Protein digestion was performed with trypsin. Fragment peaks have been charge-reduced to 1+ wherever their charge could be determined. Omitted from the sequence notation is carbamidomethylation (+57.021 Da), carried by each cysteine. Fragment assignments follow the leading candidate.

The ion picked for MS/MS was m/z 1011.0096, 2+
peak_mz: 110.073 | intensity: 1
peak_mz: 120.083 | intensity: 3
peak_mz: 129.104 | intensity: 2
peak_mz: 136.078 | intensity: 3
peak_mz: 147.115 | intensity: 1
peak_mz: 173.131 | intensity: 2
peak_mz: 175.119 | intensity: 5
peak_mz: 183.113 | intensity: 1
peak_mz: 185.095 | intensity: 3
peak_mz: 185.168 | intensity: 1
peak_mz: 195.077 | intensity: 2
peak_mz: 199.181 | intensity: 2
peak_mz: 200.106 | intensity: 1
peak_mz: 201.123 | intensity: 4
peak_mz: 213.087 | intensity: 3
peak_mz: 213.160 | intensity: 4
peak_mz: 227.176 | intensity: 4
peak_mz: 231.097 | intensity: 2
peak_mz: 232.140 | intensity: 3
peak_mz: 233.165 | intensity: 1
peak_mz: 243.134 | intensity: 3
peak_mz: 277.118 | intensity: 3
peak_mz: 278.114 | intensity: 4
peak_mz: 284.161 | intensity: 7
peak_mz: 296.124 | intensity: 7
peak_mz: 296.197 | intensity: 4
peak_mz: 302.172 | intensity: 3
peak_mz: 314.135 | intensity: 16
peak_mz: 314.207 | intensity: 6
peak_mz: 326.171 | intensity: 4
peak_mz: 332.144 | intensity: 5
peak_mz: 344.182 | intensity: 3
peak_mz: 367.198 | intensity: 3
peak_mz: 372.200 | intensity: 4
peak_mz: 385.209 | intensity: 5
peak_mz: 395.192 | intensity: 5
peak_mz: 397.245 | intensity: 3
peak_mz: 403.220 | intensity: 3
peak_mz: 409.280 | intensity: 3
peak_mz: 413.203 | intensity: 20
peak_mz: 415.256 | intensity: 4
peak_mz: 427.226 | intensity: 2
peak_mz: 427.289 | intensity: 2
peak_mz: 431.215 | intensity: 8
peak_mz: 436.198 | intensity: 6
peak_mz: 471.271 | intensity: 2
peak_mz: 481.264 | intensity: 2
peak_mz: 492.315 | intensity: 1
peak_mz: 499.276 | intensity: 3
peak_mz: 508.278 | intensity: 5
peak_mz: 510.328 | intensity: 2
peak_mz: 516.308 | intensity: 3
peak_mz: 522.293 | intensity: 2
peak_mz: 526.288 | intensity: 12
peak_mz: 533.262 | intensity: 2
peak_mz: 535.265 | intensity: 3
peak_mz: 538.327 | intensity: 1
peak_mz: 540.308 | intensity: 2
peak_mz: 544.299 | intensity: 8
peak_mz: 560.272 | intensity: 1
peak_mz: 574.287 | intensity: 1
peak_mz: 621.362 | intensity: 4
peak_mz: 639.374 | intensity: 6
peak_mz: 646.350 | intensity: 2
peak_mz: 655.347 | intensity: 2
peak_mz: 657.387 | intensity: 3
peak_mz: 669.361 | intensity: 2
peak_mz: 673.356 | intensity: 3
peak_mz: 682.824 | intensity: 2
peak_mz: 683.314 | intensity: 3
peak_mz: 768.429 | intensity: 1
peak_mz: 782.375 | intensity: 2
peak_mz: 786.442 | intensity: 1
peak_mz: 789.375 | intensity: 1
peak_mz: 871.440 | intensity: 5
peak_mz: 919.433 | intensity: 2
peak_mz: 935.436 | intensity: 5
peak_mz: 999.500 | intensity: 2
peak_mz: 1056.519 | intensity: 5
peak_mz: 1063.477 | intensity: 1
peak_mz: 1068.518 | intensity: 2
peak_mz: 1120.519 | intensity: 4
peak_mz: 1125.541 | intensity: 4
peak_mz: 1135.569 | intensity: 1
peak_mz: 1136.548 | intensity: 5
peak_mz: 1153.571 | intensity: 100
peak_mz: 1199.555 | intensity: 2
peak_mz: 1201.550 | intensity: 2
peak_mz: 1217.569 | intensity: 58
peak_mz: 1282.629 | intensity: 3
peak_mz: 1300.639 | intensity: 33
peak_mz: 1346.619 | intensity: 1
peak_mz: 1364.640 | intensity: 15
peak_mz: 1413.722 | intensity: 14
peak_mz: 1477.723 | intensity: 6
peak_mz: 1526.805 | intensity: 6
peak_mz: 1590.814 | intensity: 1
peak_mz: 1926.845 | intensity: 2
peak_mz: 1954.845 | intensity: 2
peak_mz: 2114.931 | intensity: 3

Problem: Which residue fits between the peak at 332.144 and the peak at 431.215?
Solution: Here the gap is 99.071, a match for valine (V) with its residue mass of 99.068.

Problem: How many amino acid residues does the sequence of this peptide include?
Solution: 19 residues long.

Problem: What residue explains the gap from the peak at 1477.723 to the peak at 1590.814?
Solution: The distance between the peaks is 113.091, which fits the residue mass of leucine or isoleucine (L/I), 113.084.

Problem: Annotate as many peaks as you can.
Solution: 175.119 (y1 +R), 232.140 (y2 +G), 436.198 (y4 +GM(+15.99)), 535.265 (y5 +V), 935.436 (y9), 1120.519 (y11 +GQ), 1217.569 (y12 +P), 1364.640 (y13 +F), 682.824 (y13(2+)), 1477.723 (y14 +L), 1590.814 (y15 +L), 231.097 (b2 +ET), 332.144 (b3 +T), 431.215 (b4 +V), 544.299 (b5 +L), 657.387 (b6 +L), 372.200 (y4-CH4SO), 471.271 (y5-CH4SO), 871.440 (y9-CH4SO), 999.500 (y10-CH4SO), 1056.519 (y11-CH4SO), 1153.571 (y12-CH4SO), 1199.555 (y12-H2O), 1300.639 (y13-CH4SO), 1346.619 (y13-H2O), 1413.722 (y14-CH4SO), 1526.805 (y15-CH4SO), 213.087 (b2-H2O), 314.135 (b3-H2O), 413.203 (b4-H2O), 526.288 (b5-H2O), 639.374 (b6-H2O), 786.442 (b7-H2O), 403.220 (a4), 284.161 (internal-TTV-H2O), 296.197 (internal-TVL-H2O), 302.172 (internal-TTV), 314.207 (internal-TVL), 415.256 (internal-TTVL), 427.289 (internal-TVLL), 120.083 (imm(F))

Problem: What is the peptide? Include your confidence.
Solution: ETTVLLFPGQGSQQVGM(+15.99)GR
Est. probability: 0.99
Competing matches: none in contention

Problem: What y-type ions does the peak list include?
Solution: y1, y2, y4, y5, y9, y11, y12, y13, y14 and y15.